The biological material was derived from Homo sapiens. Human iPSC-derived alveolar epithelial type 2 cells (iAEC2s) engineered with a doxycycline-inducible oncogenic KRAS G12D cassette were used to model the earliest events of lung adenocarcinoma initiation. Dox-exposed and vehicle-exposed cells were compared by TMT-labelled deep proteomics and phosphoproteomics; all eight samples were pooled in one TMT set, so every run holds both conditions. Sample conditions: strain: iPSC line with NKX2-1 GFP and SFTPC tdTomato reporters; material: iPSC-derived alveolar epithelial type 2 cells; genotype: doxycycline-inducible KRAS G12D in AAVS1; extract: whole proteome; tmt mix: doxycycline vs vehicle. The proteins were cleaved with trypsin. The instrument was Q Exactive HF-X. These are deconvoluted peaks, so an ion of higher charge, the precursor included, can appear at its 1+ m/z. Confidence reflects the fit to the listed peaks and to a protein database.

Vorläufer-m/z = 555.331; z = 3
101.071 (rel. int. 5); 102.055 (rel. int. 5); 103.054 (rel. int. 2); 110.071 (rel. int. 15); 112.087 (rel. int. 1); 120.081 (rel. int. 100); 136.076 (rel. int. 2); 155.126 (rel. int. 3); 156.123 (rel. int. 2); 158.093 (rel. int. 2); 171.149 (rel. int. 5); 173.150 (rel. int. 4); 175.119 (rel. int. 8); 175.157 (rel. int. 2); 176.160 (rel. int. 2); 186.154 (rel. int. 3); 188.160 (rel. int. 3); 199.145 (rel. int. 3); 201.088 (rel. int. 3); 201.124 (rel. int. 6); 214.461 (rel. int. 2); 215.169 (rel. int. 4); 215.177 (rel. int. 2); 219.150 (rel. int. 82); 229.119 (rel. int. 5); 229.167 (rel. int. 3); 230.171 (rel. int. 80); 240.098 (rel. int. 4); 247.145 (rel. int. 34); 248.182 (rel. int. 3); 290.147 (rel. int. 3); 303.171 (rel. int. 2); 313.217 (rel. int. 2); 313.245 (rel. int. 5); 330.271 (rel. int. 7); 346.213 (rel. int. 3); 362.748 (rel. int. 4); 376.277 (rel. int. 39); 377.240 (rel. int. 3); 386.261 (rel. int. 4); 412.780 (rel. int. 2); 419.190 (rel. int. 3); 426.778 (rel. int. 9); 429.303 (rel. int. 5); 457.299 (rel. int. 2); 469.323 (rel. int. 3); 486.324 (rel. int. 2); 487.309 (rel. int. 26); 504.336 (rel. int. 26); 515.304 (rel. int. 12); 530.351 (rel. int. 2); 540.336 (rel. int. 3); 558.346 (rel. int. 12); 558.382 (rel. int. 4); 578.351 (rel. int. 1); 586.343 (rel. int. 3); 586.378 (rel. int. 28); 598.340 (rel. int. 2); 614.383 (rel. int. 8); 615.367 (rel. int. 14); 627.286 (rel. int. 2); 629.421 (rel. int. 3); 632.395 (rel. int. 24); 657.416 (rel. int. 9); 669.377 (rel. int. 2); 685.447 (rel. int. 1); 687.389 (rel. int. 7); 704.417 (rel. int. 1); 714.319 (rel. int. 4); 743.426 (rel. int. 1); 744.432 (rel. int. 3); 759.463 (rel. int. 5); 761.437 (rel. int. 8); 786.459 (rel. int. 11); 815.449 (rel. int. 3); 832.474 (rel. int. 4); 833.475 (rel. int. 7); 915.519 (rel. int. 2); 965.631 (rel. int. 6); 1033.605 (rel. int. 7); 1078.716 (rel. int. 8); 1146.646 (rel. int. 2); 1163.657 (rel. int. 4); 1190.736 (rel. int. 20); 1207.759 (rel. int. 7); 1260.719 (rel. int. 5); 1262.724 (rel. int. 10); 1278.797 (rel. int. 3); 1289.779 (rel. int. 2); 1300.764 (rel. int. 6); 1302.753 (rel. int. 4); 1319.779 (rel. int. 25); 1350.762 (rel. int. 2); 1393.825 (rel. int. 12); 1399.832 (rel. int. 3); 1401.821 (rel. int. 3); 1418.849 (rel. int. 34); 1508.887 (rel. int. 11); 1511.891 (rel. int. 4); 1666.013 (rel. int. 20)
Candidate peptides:
1. FVVEK(+229.16)AEQQK(+229.16) [0.99]
Calculated mass: 1662.9711 Da; Share of listed intensity explained: 61%; Cleavages seen: 7 of 9; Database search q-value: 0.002; Source protein: Prohibitin 1 (PHB1, P35232); Position in protein: 198-207; Taxon: Homo sapiens; Precursor neutral mass: 1662.971 Da; Order taken from the database: F1-V2, E4-K5
What each peak is:
| m/z | ion |
|---|---|
| 101.071 | Q immonium |
| 102.055 | E immonium |
| 120.081 | F immonium |
| 171.149 | int. VV-CO |
| 199.145 | int. VV |
| 201.088 | int. AE |
| 201.124 | int. VE-CO |
| 219.150 | a2 |
| 229.119 | int. VE |
| 230.171 | whole tag |
| 247.145 | b2 |
| 346.213 | b3 |
| 376.277 | y1 |
| 429.303 | int. K(+229.16)A |
| 486.324 | y2-H2O |
| 487.309 | y2-NH3 |
| 504.336 | y2 |
| 540.336 | int. EK(+229.16)A-H2O |
| 558.346 | int. EK(+229.16)A |
| 586.378 | int. VEK(+229.16) |
| 614.383 | y3-H2O |
| 615.367 | y3-NH3 |
| 632.395 | y3 |
| 657.416 | int. VEK(+229.16)A |
| 685.447 | int. VVEK(+229.16) |
| 687.389 | int. EK(+229.16)AE |
| 743.426 | y4-H2O |
| 761.437 | y4 |
| 815.449 | y5-NH3 |
| 832.474 | y5 |
| 1300.764 | y7-H2O |
| 1399.832 | y8-H2O |